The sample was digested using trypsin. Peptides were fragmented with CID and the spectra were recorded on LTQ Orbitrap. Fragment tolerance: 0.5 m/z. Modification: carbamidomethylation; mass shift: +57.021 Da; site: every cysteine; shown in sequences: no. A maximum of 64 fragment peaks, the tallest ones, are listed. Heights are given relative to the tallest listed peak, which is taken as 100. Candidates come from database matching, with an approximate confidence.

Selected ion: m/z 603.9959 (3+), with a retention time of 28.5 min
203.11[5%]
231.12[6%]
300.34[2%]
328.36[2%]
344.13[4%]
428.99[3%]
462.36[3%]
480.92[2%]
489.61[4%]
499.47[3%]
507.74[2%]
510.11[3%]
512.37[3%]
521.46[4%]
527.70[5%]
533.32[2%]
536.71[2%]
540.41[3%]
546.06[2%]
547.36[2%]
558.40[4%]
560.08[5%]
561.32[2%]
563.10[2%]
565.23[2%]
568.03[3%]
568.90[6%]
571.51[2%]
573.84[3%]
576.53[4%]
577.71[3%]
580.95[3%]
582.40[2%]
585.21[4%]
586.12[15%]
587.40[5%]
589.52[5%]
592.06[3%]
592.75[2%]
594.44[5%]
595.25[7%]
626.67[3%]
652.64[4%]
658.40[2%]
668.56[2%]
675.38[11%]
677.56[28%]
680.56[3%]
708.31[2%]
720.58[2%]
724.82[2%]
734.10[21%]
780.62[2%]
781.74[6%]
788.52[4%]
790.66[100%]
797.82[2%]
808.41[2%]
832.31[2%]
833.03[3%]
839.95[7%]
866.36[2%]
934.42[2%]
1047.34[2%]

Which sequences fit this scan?
MVIITTKPYSEAELSK
P(correct): 99%

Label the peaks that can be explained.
[(203.11, "a2"), (231.12, "b2"), (344.13, "b3"), (512.37, "y9^2+"), (540.41, "b5-18"), (558.40, "b5"), (576.53, "y10^2+"), (677.56, "y12^2+"), (734.10, "y13^2+"), (790.66, "y14^2+"), (839.95, "y15^2+")]

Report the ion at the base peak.
m/z 790.66 = y14^2+; the last 14 residues (IITTKPYSEAELSK), charge 2+.

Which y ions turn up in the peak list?
y9, y10, y12, y13, y14 and y15.

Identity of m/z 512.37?
The annotation at m/z 512.37 is y9^2+, which stands for the last 9 residues (PYSEAELSK), charge 2+.

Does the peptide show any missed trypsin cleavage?
None present.